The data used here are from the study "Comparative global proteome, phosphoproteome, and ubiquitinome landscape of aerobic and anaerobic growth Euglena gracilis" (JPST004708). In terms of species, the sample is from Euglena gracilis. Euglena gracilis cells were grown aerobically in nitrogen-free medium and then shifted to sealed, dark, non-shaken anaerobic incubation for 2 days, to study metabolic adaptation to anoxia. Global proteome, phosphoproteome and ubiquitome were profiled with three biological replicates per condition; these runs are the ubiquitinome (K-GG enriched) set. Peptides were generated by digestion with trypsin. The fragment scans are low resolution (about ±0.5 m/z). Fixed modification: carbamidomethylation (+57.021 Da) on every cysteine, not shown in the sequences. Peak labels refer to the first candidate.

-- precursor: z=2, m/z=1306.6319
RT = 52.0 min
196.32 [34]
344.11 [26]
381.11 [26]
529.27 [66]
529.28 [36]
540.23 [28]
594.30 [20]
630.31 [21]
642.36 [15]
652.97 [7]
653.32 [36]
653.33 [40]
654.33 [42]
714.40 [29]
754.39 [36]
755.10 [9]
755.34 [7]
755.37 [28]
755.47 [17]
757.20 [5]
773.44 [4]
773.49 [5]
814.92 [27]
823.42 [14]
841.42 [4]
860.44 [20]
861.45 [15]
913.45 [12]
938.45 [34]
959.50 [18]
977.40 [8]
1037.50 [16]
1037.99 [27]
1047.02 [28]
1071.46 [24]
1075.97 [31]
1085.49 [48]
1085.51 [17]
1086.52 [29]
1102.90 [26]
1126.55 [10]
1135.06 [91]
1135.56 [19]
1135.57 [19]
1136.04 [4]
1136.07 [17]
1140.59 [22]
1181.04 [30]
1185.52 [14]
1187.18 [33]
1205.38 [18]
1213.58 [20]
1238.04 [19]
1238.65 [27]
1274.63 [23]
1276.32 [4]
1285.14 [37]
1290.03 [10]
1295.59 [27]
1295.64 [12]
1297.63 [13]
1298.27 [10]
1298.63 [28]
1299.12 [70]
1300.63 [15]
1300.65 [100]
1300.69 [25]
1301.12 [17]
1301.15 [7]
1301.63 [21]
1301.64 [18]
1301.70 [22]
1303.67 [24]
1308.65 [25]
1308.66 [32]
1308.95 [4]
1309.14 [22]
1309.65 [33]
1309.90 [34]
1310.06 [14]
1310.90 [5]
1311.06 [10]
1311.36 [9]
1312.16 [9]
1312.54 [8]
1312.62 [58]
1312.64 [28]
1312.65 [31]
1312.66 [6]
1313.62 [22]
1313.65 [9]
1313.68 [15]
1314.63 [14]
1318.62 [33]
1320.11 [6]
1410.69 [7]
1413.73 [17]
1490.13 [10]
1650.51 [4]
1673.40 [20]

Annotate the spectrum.
529.27: y5, 642.36: y6, 860.44: y8, 1300.65: y12, 1413.73: y13, 1135.06: y21^2, 344.11: b3, 540.23: b5, 653.33: b6, 754.39: b7, 841.42: b8, 1085.49: b10, 1312.62: b12, 823.42: b8-H2O, 938.45: b9-H2O, 1295.59: b12-NH3, 1297.63: parent-H2O^2

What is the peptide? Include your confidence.
DVEPVITSDENIPDDLM[Oxidation]ALDIGPK
P(correct): 0.99
Alternatives: nothing close

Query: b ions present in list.
b3, b5, b6, b7, b8, b10 and b12.